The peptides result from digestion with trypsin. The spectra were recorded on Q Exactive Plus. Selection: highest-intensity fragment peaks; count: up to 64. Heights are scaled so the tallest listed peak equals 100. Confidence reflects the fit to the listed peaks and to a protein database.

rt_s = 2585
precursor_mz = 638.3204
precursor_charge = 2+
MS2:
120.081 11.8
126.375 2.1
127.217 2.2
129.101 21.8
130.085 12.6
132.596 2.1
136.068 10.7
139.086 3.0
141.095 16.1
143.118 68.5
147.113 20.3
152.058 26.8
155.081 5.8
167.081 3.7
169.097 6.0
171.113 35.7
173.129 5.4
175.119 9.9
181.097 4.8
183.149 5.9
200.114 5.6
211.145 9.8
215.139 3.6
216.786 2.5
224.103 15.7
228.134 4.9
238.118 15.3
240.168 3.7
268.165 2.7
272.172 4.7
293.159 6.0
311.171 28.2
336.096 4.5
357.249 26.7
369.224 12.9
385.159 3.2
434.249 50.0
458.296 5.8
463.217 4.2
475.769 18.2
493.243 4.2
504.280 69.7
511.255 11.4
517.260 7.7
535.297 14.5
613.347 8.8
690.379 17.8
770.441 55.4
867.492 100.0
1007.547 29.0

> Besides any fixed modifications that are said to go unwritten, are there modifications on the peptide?
Yes. Present: phosphorylation on T4.

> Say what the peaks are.
y8 (867.492), y10-H3PO4²⁺ (504.280), a2 (143.118), y7 (770.441), y8²⁺ (434.249), b2 (171.113), y10-H3PO4 (1007.547), b4-H3PO4 (311.171), y3 (357.249), y1-H2O (129.101), y1 (147.113), y9-H3PO4²⁺ (475.769), y1-NH3 (130.085), internal PI (211.145), internal PI-CO (183.149), y4 (458.296), b3 (228.134), internal GT[Phospho]P (336.096)

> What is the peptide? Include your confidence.
GIGT[Phospho]PPNTTPIK
Reliability: 99%
Other candidates: none in contention

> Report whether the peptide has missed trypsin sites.
There are none.

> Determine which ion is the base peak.
That peak, m/z 867.492, is y8: the last 8 residues (PPNTTPIK), charge 1+.

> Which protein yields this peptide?
Histone-lysine N-methyltransferase NSD2 (NSD2, O96028), residues 107 to 118.